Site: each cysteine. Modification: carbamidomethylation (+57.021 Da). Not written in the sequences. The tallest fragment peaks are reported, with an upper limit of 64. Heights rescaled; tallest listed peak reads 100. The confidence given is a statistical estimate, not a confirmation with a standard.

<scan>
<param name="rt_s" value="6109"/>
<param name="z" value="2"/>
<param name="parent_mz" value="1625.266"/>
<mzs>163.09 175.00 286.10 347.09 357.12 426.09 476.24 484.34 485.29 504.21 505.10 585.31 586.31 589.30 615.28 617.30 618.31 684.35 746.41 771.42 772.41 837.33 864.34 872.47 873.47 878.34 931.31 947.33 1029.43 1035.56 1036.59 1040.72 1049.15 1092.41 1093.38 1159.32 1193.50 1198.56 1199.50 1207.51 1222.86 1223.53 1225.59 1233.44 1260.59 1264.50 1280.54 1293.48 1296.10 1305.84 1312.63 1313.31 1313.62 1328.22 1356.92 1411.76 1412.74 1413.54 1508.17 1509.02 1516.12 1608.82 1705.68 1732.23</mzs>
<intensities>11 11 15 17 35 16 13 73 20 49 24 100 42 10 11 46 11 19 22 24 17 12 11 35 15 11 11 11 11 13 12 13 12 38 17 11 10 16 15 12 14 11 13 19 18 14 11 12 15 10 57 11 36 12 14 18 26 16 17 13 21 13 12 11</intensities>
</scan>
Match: [+43.0058]-NQAFIEMNTEEAANTMVNYYTSVTPVLR
Certainty: strong, 90%
Modifications: carbamylation on the N-terminus; Molecular formula: C140H217N37O48S2; Calculated mass: 3248.5118 Da; Matched intensity: 56%; Bonds covered: 16 of 27; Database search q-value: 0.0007; Organism: Homo sapiens
Ion assignments: 175.00 is y1, 286.10 is b2, 357.12 is b3, 476.24 is a4, 484.34 is y4, 485.29 is y4 isotope, 504.21 is b4, 585.31 is y5, 586.31 is y5 isotope, 589.30 is a5, 617.30 is b5, 618.31 is b5 isotope, 684.35 is y6, 746.41 is b6, 771.42 is y7, 872.47 is y8, 873.47 is y8 isotope, 1035.56 is y9, 1092.41 is b9, 1093.38 is b9 isotope, 1193.50 is a10, 1198.56 is y10, 1199.50 is y10 isotope, 1312.63 is y11, 1411.76 is y12

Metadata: Sample source (organism): Homo sapiens. Proteins were digested with trypsin. MS2 spectra: HCD, acquired on Orbitrap Fusion Lumos. Fragments were measured at unit resolution, so match them within 0.5 m/z.